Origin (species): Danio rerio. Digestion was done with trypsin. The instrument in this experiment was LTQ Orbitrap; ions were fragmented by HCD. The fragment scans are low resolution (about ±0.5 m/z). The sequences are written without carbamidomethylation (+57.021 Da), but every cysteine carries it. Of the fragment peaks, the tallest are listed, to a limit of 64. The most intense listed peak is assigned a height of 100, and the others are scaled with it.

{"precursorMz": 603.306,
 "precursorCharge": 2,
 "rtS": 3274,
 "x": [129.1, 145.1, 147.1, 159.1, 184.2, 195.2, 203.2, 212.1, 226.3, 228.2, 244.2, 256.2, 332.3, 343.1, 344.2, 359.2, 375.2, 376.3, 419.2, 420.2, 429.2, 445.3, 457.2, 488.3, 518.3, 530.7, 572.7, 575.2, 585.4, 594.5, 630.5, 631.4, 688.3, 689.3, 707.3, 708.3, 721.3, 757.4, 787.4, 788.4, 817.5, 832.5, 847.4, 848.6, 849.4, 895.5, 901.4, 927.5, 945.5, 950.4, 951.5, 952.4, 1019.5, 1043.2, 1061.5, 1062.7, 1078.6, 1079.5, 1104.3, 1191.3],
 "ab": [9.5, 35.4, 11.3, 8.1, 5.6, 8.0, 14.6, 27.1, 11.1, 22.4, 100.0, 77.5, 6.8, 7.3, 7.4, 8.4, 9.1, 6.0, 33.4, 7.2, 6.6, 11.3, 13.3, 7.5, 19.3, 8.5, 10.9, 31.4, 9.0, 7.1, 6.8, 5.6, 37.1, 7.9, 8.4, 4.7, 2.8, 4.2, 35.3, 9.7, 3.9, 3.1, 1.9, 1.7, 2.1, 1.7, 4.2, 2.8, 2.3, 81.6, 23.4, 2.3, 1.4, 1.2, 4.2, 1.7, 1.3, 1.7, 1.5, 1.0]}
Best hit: [Delta:H(2)C(2)]-TQYVISEDPK
Conf.: 85%
Other contenders: another sequence or form, probability 15%
Calculated monoisotopic mass: 1204.5976 Da
Backbone bonds with an ion: 9 of 9
Protein: Vitellogenin 2 (vtg2, Q1MTC4)
Position in protein: 164-173
Measured neutral mass: 1204.597 Da
Assigned peaks:
y1-H2O	129.1
y1	147.1
y2-H2O	226.3
a2	228.2
y2	244.2
b2	256.2
y3	359.2
b3	419.2
b3 isotope	420.2
y4	488.3
b4	518.3
y9-H2O^2	530.7
y5	575.2
precursor-H2O^2	594.5
y6	688.3
y6 isotope	689.3
y7	787.4
y7 isotope	788.4
b7	847.4
b8-NH3	945.5
y8	950.4
y8 isotope	951.5
y9-NH3	1061.5
y9-NH3 isotope	1062.7
y9	1078.6